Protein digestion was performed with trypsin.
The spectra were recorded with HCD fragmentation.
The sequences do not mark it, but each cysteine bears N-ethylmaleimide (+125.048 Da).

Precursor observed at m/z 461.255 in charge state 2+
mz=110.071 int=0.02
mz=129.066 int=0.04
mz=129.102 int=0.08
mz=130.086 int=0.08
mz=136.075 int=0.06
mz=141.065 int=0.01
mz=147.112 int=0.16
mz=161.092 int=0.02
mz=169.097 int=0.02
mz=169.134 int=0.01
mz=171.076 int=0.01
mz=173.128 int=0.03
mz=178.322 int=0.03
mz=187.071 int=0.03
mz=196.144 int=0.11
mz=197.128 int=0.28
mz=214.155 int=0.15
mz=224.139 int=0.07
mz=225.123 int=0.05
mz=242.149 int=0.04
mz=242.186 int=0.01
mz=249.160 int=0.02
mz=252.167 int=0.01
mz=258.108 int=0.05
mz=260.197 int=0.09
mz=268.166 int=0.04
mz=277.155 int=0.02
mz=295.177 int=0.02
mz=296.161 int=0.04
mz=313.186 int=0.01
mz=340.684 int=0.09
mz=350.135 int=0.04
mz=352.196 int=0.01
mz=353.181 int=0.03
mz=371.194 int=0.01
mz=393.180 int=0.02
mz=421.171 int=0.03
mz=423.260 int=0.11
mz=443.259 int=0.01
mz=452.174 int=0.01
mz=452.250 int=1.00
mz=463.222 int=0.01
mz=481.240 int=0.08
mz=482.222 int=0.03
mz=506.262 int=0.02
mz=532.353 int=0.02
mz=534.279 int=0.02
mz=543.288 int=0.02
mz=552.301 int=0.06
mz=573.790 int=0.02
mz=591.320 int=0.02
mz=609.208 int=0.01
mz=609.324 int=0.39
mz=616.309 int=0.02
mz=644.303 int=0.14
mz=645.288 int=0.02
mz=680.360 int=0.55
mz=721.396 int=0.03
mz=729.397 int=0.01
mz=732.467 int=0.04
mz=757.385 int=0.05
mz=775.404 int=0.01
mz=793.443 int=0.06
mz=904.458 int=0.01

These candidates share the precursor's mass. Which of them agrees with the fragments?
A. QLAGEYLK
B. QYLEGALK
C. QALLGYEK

The answer is A.

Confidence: almost certain
Annotation:
- 129.07: int(AG)
- 129.10: y1-H2O
- 130.09: y1-NH3
- 136.08: immonium Y
- 147.11: y1
- 187.07: int(GE)
- 214.16: a2
- 224.14: b2-H2O
- 225.12: b2-NH3
- 242.15: b2
- 242.19: y2-H2O
- 249.16: int(YL-CO)
- 258.11: int(AGE)
- 260.20: y2
- 277.16: int(YL)
- 295.18: b3-H2O
- 296.16: b3-NH3
- 313.19: b3
- 340.68: y6++
- 350.14: int(GEY)
- 352.20: b4-H2O
- 353.18: b4-NH3
- 371.19: int(LAGE)
- 421.17: int(AGEY)
- 423.26: y3
- 452.25: precursor-H2O++
- 481.24: b5-H2O
- 482.22: b5-NH3
- 552.30: y4
- 609.32: y5
- 644.30: b6-H2O
- 645.29: b6-NH3
- 680.36: y6
- 757.39: b7-H2O
- 775.40: b7
- 793.44: y7